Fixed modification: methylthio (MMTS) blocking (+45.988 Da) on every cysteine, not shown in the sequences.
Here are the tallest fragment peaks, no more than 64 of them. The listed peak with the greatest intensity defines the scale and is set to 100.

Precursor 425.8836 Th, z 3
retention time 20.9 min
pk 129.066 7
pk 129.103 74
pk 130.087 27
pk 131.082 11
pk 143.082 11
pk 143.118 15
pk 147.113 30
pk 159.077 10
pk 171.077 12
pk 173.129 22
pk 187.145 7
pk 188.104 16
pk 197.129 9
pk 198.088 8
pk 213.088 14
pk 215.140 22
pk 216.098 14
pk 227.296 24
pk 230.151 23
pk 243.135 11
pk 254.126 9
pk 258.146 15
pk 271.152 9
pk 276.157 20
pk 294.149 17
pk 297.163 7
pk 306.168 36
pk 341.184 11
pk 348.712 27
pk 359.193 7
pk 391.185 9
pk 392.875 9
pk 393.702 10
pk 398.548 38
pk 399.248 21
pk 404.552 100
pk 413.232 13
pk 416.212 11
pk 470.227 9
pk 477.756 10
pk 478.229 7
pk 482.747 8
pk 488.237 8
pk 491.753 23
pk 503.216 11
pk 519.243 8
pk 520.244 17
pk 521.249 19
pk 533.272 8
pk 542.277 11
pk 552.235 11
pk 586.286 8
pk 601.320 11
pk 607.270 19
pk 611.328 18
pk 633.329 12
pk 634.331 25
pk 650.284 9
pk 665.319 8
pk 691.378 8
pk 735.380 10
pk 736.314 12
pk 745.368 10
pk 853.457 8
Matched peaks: y1 +K 147.113; y2 +M(+15.99) 294.149; y4 +EE 552.235; y5 +L 665.319; b2 +NR 271.152; b3 +K 399.248; b5 +PD 611.328; b5²⁺ 306.168; b7 +LE 853.457; b8²⁺ +E 491.753; y1-H2O 129.103; y1-NH3 130.087; y2-CH4SO 230.151; y3-CH4SO 359.193; y4-CH4SO 488.237; y5-CH4SO 601.320; b2-NH3 254.126; b5-H2O²⁺ 297.163; b8-H2O²⁺ 482.747; precursor-CH4SO³⁺ 404.552; KPD internal 341.184
Interpretation: NRKPDLEEM(+15.99)K, probability 99%
Modified residues: oxidation on M9
Error: +0.1 ppm
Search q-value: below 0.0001
Observed mass: 1274.629 Da

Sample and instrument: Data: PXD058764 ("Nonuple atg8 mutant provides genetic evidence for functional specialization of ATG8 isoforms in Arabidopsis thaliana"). Sample source (organism): Arabidopsis thaliana. Sample details: strain: Col-0; material: seedlings, 7-day-old; extract: streptavidin pull-down of biotinylated proteins, on-bead trypsin digest. For digestion, trypsin was used. The instrument was Orbitrap Exploris 480, and the fragmentation method was HCD.